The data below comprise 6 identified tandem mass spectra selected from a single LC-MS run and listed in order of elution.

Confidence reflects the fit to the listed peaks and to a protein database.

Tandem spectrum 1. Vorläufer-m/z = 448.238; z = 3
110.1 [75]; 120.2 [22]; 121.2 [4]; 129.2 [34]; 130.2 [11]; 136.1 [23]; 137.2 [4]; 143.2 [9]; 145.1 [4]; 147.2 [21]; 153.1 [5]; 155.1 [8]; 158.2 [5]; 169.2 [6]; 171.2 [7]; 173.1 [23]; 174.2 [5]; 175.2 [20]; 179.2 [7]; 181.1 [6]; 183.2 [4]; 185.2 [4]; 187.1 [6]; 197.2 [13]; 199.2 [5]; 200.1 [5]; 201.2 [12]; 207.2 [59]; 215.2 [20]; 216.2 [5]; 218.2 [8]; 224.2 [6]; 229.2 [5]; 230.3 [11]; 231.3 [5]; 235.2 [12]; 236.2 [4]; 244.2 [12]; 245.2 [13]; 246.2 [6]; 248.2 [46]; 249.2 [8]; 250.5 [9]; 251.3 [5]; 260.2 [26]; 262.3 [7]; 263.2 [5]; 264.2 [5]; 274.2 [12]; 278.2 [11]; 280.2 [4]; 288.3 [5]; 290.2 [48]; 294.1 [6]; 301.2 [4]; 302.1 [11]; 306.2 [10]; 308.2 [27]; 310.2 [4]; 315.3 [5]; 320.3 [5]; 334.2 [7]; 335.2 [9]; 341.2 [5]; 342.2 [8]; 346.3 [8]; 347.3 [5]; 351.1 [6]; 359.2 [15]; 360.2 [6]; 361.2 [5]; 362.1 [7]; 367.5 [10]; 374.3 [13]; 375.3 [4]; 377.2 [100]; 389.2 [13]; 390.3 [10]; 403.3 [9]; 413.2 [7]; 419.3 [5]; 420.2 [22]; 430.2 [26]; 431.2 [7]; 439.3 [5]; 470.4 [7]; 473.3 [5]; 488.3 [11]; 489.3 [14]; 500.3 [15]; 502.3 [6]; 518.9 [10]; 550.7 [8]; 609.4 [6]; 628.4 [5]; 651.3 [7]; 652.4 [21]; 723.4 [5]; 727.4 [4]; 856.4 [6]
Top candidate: EIPM(+15.99)EVKPEVR
Confidence: probable
Mods: oxidation on M4
Share of listed intensity explained: 8%
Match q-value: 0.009
Peak identities:
y1 175.2
a2 215.2
y2 274.2
y3 403.3
y4 500.3
y8++ 502.3
y5 628.4
y6 727.4
y7 856.4

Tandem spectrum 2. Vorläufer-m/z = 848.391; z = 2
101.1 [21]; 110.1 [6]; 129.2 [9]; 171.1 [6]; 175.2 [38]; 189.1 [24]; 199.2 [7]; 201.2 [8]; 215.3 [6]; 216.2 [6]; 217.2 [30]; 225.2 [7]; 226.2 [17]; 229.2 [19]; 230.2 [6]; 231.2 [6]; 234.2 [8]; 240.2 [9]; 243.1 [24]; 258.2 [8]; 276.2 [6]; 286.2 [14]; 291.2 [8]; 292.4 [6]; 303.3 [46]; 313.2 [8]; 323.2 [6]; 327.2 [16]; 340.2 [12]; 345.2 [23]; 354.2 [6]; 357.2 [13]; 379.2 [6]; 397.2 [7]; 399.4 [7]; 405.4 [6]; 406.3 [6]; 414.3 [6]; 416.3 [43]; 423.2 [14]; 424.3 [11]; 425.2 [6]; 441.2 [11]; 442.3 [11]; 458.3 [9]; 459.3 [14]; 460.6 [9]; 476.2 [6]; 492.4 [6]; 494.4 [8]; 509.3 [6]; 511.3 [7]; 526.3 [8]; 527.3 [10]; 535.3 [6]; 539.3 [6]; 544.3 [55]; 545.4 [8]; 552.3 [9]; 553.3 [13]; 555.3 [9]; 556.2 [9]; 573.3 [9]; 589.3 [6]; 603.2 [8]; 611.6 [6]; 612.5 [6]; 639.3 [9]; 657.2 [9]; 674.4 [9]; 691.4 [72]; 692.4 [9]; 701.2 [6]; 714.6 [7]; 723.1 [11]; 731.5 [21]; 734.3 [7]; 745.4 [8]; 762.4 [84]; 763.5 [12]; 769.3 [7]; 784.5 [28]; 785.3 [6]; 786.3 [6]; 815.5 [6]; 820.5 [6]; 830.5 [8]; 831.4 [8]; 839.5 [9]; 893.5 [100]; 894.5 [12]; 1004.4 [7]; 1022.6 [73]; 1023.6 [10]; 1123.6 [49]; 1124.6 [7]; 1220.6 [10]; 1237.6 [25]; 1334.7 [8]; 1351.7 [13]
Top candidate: SEQNNTEMAFQIQR
Confidence: secure
Mods: none
Share of listed intensity explained: 61%
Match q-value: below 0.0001
Peak identities:
y1 175.2
a2 189.1
b2-H2O 199.2
b2 217.2
y2-NH3 286.2
y2 303.3
b3-H2O 327.2
b3 345.2
y3-NH3 399.4
y3 416.3
b4-H2O 441.2
b4 459.3
y4-H2O 526.3
y4-NH3 527.3
y4 544.3
b5-H2O 555.3
b5-NH3 556.2
b5 573.3
b6-NH3 657.2
y5-NH3 or b6 674.4
y5 691.4
y5 isotope 692.4
y6-NH3 745.4
y6 762.4
y6 isotope 763.5
prec-H2O++ 839.5
y7 893.5
y7 isotope 894.5
y8 1022.6
y8 isotope 1023.6
y9 1123.6
y10-NH3 1220.6
y10 1237.6
y11-NH3 1334.7
y11 1351.7

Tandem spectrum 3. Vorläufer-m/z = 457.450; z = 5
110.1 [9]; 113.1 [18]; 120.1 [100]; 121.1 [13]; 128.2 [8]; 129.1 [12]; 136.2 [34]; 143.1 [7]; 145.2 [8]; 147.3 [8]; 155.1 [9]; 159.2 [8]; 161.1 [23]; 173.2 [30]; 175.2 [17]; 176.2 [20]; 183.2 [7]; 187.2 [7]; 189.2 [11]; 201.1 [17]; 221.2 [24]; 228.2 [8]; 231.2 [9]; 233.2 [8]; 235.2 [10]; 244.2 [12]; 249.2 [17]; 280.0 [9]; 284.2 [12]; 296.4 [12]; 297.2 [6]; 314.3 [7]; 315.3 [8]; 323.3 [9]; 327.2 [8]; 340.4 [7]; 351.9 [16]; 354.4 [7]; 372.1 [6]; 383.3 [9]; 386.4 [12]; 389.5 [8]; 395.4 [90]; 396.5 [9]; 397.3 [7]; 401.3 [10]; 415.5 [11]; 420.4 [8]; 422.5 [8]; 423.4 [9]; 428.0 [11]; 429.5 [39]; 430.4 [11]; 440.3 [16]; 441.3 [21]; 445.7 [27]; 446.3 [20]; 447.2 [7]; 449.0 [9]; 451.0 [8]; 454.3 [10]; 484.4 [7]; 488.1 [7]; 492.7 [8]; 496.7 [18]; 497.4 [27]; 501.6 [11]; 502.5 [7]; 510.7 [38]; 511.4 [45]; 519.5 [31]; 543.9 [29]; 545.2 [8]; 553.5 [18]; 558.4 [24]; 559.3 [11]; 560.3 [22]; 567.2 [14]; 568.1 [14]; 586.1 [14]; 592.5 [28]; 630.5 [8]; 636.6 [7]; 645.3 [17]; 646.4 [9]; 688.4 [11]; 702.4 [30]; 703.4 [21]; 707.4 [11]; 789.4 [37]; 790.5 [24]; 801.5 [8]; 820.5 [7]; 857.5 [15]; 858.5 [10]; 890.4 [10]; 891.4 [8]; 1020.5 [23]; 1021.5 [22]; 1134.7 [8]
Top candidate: LSLPHHTAYIIFTSGSTGRPK
Confidence: secure
Mods: none
Share of listed intensity explained: 41%
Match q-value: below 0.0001
Peak identities:
immonium H 110.1
immonium F 120.1
y1-H2O 129.1
immonium Y 136.2
y1 147.3
a2 173.2
b2-H2O 183.2
b2 201.1
y2 244.2
b3 314.3
y7++ 351.9
y3-NH3 or a4 383.3
y8++ 395.4
b8++ 429.5
y4-NH3 440.3
y10++ 519.5
y5 558.4
y5 isotope 559.3
y6 645.3
y6 isotope 646.4
y7 702.4
y8 789.4
y8 isotope 790.5
b8 857.5
b8 isotope 858.5
y9 890.4
b9 or b19++ 1020.5

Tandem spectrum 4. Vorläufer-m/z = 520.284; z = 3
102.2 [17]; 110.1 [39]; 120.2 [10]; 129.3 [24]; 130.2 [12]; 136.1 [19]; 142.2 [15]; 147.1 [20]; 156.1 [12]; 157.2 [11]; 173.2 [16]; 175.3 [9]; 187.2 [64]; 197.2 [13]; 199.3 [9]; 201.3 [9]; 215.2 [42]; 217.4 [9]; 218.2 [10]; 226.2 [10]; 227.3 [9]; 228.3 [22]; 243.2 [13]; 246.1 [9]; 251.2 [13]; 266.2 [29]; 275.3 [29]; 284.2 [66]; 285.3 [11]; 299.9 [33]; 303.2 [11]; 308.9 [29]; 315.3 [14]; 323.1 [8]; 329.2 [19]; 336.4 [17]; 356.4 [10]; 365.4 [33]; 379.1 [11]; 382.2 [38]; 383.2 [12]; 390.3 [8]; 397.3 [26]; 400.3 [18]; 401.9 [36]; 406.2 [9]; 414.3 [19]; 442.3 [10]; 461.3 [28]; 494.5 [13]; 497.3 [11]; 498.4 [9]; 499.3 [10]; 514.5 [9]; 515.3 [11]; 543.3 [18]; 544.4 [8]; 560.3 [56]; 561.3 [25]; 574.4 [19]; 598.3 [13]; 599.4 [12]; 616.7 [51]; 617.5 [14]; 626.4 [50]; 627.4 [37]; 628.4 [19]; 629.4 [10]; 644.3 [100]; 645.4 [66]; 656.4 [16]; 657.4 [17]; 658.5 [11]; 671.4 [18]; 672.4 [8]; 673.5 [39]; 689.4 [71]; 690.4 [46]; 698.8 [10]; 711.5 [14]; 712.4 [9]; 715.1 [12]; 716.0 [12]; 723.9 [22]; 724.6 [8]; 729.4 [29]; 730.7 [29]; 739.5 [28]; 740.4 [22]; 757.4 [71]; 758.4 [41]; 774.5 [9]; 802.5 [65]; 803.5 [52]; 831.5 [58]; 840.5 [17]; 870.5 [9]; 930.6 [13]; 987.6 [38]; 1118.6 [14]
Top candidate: ENRPFILEYLHK
Confidence: secure
Mods: none
Share of listed intensity explained: 34%
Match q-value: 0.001
Peak identities:
immonium H 110.1
immonium F 120.2
immonium Y 136.1
y1 147.1
y3++ 199.3
y2 284.2
b3-H2O 382.2
y3 397.3
b3 400.3
y6++ 401.9
b4 497.3
prec-H2O+++ 514.5
y4-NH3 543.3
y4-NH3 isotope 544.4
y4 560.3
y4 isotope 561.3
b5 644.3
y5-H2O 671.4
y5 689.4
b6 757.4
b6 isotope 758.4
y6 802.5
b7 870.5

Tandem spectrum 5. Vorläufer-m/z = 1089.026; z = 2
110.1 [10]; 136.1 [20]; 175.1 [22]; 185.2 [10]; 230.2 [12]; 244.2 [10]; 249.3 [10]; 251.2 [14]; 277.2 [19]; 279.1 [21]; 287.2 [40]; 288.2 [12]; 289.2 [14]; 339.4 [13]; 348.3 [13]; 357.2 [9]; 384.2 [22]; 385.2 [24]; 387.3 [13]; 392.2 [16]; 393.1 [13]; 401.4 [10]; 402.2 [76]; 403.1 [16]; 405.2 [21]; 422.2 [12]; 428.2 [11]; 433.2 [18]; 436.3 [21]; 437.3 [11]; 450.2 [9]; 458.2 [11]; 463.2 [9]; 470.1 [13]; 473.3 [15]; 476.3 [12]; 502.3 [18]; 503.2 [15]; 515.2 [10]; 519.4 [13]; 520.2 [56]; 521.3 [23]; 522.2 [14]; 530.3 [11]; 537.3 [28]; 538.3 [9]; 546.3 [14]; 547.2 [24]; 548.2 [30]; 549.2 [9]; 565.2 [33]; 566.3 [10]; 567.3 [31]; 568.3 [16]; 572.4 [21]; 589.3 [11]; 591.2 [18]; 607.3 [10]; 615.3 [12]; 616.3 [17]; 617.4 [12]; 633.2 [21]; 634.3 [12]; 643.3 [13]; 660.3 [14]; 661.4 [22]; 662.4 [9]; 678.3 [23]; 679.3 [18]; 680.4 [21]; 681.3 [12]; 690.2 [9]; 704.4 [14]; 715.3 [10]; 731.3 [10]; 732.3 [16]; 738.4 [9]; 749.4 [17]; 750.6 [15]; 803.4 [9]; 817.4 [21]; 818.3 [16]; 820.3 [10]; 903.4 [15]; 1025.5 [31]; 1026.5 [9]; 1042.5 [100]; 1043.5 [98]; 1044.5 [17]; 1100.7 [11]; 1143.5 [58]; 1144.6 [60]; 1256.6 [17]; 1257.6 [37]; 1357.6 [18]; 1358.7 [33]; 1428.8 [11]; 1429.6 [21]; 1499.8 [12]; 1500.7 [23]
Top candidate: DGNDYLAATITPQHLMFNR
Confidence: secure
Mods: none
Share of listed intensity explained: 43%
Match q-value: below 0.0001
Peak identities:
immonium H 110.1
immonium Y 136.1
y1 175.1
b3 287.2
y2 289.2
b4-H2O 384.2
b4 402.2
b4 isotope 403.1
y3 436.3
a5 537.3
b5-H2O 547.2
b5-NH3 548.2
b5-NH3 isotope 549.2
b5 565.2
b5 isotope 566.3
y4 567.3
y9++ 572.4
b6-H2O 660.3
b6 678.3
y5 680.4
y5 isotope 681.3
b7-H2O 731.3
b7-NH3 732.3
b7 749.4
y6 817.4
b8 820.3
b9-H2O 903.4
y8-NH3 1025.5
y8-NH3 isotope 1026.5
y8 1042.5
y9 1143.5
y10 1256.6
y11 1357.6
y12 1428.8
y13 1499.8

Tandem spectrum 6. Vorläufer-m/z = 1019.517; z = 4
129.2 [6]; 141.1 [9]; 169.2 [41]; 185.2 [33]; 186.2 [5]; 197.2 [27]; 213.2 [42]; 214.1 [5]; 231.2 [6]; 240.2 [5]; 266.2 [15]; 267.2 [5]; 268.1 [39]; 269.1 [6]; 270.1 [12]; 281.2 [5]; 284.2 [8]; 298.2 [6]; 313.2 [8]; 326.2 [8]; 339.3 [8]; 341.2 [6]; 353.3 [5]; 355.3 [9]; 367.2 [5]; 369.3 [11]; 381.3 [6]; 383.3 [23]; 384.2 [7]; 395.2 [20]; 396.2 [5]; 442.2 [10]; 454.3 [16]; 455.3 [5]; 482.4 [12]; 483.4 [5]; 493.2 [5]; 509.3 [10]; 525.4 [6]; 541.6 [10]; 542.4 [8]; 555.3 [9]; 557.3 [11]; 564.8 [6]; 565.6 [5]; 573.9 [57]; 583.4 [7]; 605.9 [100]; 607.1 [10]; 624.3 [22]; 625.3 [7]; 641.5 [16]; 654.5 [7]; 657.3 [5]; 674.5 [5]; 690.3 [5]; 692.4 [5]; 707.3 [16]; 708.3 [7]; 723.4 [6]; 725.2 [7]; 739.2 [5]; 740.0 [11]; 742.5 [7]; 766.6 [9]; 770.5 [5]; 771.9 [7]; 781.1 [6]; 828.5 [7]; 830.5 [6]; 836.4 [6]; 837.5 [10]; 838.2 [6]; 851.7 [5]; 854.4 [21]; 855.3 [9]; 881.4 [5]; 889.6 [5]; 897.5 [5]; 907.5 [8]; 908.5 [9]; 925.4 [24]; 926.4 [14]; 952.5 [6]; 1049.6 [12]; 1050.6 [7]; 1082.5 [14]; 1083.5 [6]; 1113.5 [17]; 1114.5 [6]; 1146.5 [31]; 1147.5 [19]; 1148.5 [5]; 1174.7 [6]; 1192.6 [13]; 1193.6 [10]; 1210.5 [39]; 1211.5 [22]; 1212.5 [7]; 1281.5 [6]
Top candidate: LVLGVTASQINLLHTLPPAENDTEAPVAPPADFQNM(+15.99)M(+15.99)K
Confidence: probable
Mods: oxidation on M36 and oxidation on M37
Share of listed intensity explained: 35%
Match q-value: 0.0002
Peak identities:
a2 185.2
b2 213.2
a3 298.2
b3 326.2
a4 355.3
b4 383.3
b4 isotope 384.2
a5 454.3
b5 482.4
b5 isotope 483.4
y4 555.3
y9++ 557.3
b6 583.4
y10++ 605.9
y11++ 641.5
b7 654.5
b8-H2O 723.4
y6 830.5
b16++ 837.5
y9 1113.5
y9 isotope 1114.5
y10 1210.5
y10 isotope 1211.5
y11 1281.5

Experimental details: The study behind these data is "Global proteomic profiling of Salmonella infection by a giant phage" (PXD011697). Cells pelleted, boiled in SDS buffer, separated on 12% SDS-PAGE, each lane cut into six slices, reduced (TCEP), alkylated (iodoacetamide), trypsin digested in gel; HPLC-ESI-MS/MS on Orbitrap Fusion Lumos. Experimental condition: organism: Salmonella enterica serovar Typhimurium; material: cells; medium: M9CA medium with glucose. Proteins were cut into peptides with trypsin. Measurements were performed with Orbitrap Fusion Lumos as the instrument. Fragment m/z values are accurate only to about 0.5.